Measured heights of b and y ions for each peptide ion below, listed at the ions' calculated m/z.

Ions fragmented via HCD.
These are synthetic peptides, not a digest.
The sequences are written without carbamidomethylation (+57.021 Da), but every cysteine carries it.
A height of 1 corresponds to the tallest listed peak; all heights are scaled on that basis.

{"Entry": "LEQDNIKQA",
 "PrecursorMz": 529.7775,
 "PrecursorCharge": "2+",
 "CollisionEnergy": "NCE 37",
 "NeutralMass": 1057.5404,
 "masses": [218.114,243.134,346.208,371.193,459.293,573.336,600.262,688.362,713.346,816.421,945.464],
 "heights": [0.43,0.83,1.00,0.10,0.10,0.13,0.20,0.20,0.12,0.21,0.22],
 "annotation": ["y2","b2","y3","b3","y4","y5","b5","y6","b6","y7","y8"]}

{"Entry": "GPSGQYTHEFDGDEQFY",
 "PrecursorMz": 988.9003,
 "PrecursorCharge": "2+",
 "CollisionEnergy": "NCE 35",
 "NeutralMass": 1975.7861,
 "masses": [155.081,182.081,242.114,299.135,329.150,414.685,427.194,457.208,552.741,590.257,610.254,691.305,696.279,758.299,760.800,824.829,828.363,957.406,960.390,1104.474,1219.501,1276.523,1391.550,1520.592,1648.651],
 "heights": [0.62,1.00,0.44,0.14,0.99,0.03,0.22,0.04,0.05,0.13,0.21,0.09,0.50,0.04,0.22,0.07,0.44,0.67,0.03,0.42,0.48,0.15,0.39,0.43,0.20],
 "annotation": ["b2","y1","b3","b4","y2","b8^2","b5","y3","b10^2","b6","b11^2","b7","b13^2","y6","b14^2","b15^2","b8","b9","y16^2","b10","b11","b12","b13","b14","b15"]}

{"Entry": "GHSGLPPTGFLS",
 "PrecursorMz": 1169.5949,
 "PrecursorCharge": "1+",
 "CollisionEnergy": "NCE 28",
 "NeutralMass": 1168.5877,
 "masses": [339.141,452.225,549.278,621.324,718.377,747.378,804.400,831.461,888.483,951.468,975.515,1064.552],
 "heights": [0.02,0.08,0.05,0.02,1.00,0.03,0.01,0.01,0.01,0.05,0.02,0.06],
 "annotation": ["b4","b5","b6","y6","y7","b8","b9","y8","y9","b10","y10","b11"]}

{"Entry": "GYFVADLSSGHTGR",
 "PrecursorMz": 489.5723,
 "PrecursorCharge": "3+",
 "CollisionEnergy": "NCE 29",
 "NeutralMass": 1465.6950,
 "masses": [175.119,221.092,232.140,235.627,264.138,307.654,333.188,351.170,368.160,407.712,465.225,467.229,470.247,500.744,527.268,550.278,614.300,623.812,701.333,814.417,929.444,1000.481],
 "heights": [0.04,0.37,0.05,0.01,0.02,0.05,0.08,0.14,0.25,0.25,0.28,0.02,0.06,1.00,0.14,0.38,0.24,0.22,0.39,0.10,0.11,0.19],
 "annotation": ["y1","b2","y2","y4^2","y5^2","y6^2","y3","y7^2","b3","y8^2","y9^2","b4","y4","y10^2","y5","y11^2","y6","y12^2","y7","y8","y9","y10"]}

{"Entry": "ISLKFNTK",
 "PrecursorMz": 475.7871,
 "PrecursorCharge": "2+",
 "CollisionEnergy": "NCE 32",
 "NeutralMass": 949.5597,
 "masses": [147.113,201.123,248.160,319.187,362.203,375.729,419.245,509.272,589.371,637.367,703.414,750.451,837.483],
 "heights": [0.22,0.38,0.12,0.10,0.20,0.26,1.00,0.66,0.04,0.74,0.05,0.55,0.96],
 "annotation": ["y1","b2","y2","y5^2","y3","y6^2","y7^2","y4","b5","y5","b6","y6","y7"]}

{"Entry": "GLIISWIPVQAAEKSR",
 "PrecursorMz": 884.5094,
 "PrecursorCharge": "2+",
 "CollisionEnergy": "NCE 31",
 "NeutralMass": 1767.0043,
 "masses": [171.113,175.119,284.197,390.246,397.281,484.313,493.275,549.817,661.363,670.392,686.373,742.915,783.476,789.421,985.543,1098.627,1284.706,1371.738,1484.822],
 "heights": [0.02,0.02,0.18,0.02,0.04,0.04,0.05,0.02,0.03,0.08,0.02,0.02,0.01,0.03,1.00,0.19,0.10,0.16,0.04],
 "annotation": ["b2","y1","b3","y3","b4","b5","y9^2","y10^2","y6","b6","y12^2","y13^2","b7","y7","y9","y10","y11","y12","y13"]}

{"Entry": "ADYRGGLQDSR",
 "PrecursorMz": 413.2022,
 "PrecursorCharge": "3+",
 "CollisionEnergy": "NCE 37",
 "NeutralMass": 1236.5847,
 "masses": [175.119,187.071,262.151,377.178,444.736,505.237,506.236,526.268,583.781,618.321,620.279,675.342,732.363,733.363],
 "heights": [0.15,0.04,1.00,0.16,0.02,0.10,0.03,0.14,0.04,0.01,0.08,0.03,0.08,0.04],
 "annotation": ["y1","b2","y2","y3","y8^2","y4","b4","y9^2","y10^2","y5","b6","y6","y7","b7"]}

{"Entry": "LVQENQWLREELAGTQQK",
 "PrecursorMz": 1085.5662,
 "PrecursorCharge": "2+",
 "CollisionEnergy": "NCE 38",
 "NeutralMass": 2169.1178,
 "masses": [147.113,213.160,275.171,341.218,403.230,470.261,504.278,561.299,584.304,632.336,712.362,713.360,898.442,1159.607,1272.691,1296.670,1425.712,1458.770,1538.796,1609.833],
 "heights": [0.78,0.73,0.96,0.69,0.22,0.16,0.24,0.86,0.18,0.80,0.18,0.22,0.18,0.59,0.20,0.16,1.00,0.31,0.24,0.20],
 "annotation": ["y1","b2","y2","b3","y3","b4","y4","y5","b5","y6","b6","b11^2","b7","y10","y11","b10","b11","y12","b12","b13"]}

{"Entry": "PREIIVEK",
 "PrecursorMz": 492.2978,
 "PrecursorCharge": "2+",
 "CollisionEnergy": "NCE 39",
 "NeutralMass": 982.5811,
 "masses": [147.113,248.648,254.161,276.155,305.190,375.224,383.204,496.288,609.372,708.440,837.483],
 "heights": [0.67,0.05,0.09,0.16,0.04,0.05,0.16,0.61,1.00,0.42,0.22],
 "annotation": ["y1","b4^2","b2","y2","b5^2","y3","b3","b4","b5","b6","b7"]}